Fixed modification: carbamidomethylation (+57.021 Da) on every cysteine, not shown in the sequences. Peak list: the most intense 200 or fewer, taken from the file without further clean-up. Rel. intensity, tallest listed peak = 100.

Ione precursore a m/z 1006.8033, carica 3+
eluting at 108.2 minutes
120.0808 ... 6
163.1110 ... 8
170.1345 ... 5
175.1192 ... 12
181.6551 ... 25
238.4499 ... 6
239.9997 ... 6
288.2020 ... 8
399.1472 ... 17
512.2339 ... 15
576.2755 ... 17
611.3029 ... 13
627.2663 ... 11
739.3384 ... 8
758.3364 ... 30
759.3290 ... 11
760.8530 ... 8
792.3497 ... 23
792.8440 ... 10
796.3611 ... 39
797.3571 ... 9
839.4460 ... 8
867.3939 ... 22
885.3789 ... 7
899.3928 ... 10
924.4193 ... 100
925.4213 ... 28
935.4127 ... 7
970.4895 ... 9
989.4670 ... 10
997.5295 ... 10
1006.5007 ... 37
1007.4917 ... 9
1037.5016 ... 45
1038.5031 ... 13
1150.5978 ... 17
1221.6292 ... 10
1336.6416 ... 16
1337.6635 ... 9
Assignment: NHM[Oxidation]IVM[Oxidation]PDADLDQAVDALIGAGYGSAGER
Confidence: 99%
Mods: oxidation on M3 and oxidation on M6
Chemical formula: C126H200N36O46S2
Explained intensity: 70%
Cleavages seen: 16 of 28
Measured neutral mass: 3017.388 Da
Interpreted peaks:
mz,ion
175.1192,y_1
399.1472,b_3
512.2339,b_4
576.2755,y_6
611.3029,b_5
627.2663,internal PDADLD
739.3384,y_7
758.3364,b_6
792.3497,b_14 2+
796.3611,y_8
867.3939,y_9
899.3928,b_16 2+
924.4193,y_10
925.4213,y_10 isotope
989.4670,y_20 2+
1037.5016,y_11
1038.5031,y_11 isotope
1150.5978,y_12
1221.6292,y_13
1336.6416,y_14

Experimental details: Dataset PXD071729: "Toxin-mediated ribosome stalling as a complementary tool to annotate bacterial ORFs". Sample organism: Mycobacterium tuberculosis H37Rv. Digestion protease: trypsin. Acquisition instrument: Orbitrap Eclipse.